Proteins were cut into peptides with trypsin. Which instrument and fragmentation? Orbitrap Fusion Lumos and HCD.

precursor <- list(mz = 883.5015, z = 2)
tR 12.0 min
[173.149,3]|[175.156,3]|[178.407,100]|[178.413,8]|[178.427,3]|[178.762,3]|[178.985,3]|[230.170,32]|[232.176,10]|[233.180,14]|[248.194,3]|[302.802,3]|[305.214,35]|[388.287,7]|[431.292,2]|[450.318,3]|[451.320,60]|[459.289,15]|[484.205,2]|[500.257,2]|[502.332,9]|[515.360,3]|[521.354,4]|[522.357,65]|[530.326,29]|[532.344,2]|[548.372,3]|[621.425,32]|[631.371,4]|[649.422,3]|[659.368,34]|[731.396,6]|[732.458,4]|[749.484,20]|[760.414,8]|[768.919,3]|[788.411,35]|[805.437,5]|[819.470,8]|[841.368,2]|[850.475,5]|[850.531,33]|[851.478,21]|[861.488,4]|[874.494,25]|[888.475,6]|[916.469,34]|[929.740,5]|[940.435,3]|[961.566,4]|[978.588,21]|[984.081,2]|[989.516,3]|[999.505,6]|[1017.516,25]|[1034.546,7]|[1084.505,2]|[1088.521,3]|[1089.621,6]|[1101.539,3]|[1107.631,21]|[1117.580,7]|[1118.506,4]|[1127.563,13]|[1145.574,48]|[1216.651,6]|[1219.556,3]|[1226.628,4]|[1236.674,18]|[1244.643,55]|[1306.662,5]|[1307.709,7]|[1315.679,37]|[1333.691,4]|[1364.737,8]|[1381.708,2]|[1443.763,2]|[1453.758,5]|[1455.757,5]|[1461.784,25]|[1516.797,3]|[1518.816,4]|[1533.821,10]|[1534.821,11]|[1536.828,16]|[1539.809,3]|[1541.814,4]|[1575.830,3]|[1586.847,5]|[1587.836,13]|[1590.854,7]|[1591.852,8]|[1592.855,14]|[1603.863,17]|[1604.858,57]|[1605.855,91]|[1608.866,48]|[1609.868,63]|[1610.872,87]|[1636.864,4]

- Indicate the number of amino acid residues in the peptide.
  11 residues long.

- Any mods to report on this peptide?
  Yes, modified as follows: a TMTpro tag on the N-terminus and a TMTpro tag on K11.

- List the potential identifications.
  [+304.2071]-PGAEEQTQVAK[+304.2071]
Certainty: near certain

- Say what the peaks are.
  305.21 -> tag ion; 431.29 -> a2; 451.32 -> y1; 459.29 -> b2; 502.33 -> a3; 522.36 -> y2; 530.33 -> b3; 621.43 -> y3; 631.37 -> a4; 659.37 -> b4; 732.46 -> y4-NH3; 749.48 -> y4; 760.41 -> a5; 788.41 -> b5; 850.53 -> y5; 874.49 -> p-H2O 2+; 888.48 -> a6; 916.47 -> b6; 961.57 -> y6-NH3; 978.59 -> y6; 989.52 -> a7; 999.51 -> b7-H2O; 1017.52 -> b7; 1089.62 -> y7-H2O; 1107.63 -> y7; 1117.58 -> a8; 1127.56 -> b8-H2O; 1145.57 -> b8; 1216.65 -> a9; 1226.63 -> b9-H2O; 1236.67 -> y8; 1244.64 -> b9; 1307.71 -> y9; 1315.68 -> b10; 1364.74 -> y10